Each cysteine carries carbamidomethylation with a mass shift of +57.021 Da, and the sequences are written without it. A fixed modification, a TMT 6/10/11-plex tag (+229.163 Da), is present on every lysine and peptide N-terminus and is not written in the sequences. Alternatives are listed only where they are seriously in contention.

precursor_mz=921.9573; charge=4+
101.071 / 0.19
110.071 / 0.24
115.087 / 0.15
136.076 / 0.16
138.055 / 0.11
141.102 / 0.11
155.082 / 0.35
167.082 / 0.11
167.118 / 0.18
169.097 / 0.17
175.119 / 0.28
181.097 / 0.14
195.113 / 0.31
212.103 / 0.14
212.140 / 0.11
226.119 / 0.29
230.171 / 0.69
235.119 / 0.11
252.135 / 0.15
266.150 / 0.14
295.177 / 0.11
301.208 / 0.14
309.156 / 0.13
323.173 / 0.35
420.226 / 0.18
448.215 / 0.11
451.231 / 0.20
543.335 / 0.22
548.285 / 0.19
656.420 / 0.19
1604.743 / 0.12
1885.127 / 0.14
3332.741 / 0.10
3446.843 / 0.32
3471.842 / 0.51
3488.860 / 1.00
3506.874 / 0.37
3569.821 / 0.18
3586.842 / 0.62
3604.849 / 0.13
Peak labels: 175.12 = y1; 448.22 = y4; 301.21 = b1; 543.34 = b3; 656.42 = b4; 1604.74 = y15-H3PO4; 1885.13 = b16-H3PO4; 110.07 = Imm-H; 230.17 = intact tag
Possible sequences:
  ALELPLAASSIPRPRT[+79.9663]PS[+79.9663]PESHRSPAEGSER, 0.15
  ALELPLAAS[+79.9663]SIPRPRTPS[+79.9663]PESHRSPAEGSER, 0.10
  ALELPLAASS[+79.9663]IPRPRTPS[+79.9663]PESHRSPAEGSER, 0.05
  ALELPLAASSIPRPRT[+79.9663]PSPESHRS[+79.9663]PAEGSER, 0.05
Neutral mass: 3683.800 Da

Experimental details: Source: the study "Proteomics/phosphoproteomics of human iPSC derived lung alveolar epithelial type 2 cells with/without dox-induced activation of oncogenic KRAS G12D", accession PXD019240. Sample from Homo sapiens. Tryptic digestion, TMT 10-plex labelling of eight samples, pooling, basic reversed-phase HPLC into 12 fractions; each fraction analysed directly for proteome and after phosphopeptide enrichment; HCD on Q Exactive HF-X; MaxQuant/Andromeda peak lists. Recorded for this sample: strain: iPSC line with NKX2-1 GFP and SFTPC tdTomato reporters; material: iPSC-derived alveolar epithelial type 2 cells; genotype: doxycycline-inducible KRAS G12D in AAVS1; extract: phosphopeptide enrichment; tmt mix: doxycycline vs vehicle. Cleavage enzyme: trypsin. Instrument | Q Exactive HF-X. Charge deconvolution was applied to those fragments whose charge was readable.